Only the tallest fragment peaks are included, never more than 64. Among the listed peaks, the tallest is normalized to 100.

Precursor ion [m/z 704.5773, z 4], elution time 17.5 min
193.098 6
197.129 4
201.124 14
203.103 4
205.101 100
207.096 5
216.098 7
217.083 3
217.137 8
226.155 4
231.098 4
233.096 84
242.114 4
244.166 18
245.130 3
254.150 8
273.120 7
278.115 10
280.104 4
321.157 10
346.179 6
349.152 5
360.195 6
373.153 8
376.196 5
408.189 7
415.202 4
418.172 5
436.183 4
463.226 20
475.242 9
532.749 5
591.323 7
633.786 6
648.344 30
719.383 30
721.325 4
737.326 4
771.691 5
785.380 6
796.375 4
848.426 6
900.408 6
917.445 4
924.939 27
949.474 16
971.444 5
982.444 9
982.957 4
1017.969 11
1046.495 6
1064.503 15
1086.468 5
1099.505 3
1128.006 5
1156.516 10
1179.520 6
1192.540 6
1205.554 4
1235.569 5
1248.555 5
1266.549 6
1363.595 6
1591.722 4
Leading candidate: TMISAGGYADTRPVESN[Deamidated]DTEAGKSSNR
How sure: very strong, 99%
PTMs: deamidation on N17; Formula: C113H183N35O47S; Taxon: Nitrospira moscoviensis
Marked peaks: {"y3": 376.196, "y4": 463.226, "y5": 591.323, "y6": 648.344, "y7": 719.383, "y7++": 360.195, "y8": 848.426, "y9": 949.474, "y9++": 475.242, "y10": 1064.503, "y10++": 532.749, "y11": 1179.520, "y12": 1266.549, "y12++": 633.786, "y15": 1591.722, "y15++": 796.375, "y17++": 924.939, "y18++": 982.444, "y19++": 1017.969, "y20++": 1099.505, "y21++": 1128.006, "y22++": 1156.516, "y24++": 1235.569, "b2": 233.096, "b3": 346.179, "y10-H2O": 1046.495, "y12-H2O": 1248.555, "b4-H2O": 415.202, "a2": 205.101, "internal PV": 197.129, "internal IS": 201.124, "internal TE-CO": 203.103, "internal SAG": 216.098, "internal DT": 217.083, "internal TE": 231.098, "internal SAGG": 273.120, "internal GGY": 278.115, "internal AGGY": 349.152}

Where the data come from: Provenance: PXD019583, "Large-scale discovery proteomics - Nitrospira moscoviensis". In terms of species, the sample is from Nitrospira moscoviensis. Soluble proteins: bead/sonication lysis, TCA precipitation, urea, DTT/IAM, trypsin, high pH RP fractionation (8 fractions). Membranes: French press, ultracentrifugation, DDM solubilisation, LysC/trypsin/chymotrypsin digests, Oasis HLB. Nano-LC DDA on Q Exactive Plus, duplicate injections. Sample conditions: strain: M-1; genome: NZ_CP011801.1; material: cells; medium: NOB mineral salts medium with nitrite; setting: membrane bioreactor, steady state; extract: membrane protein fraction (DDM solubilised). Protease used: trypsin.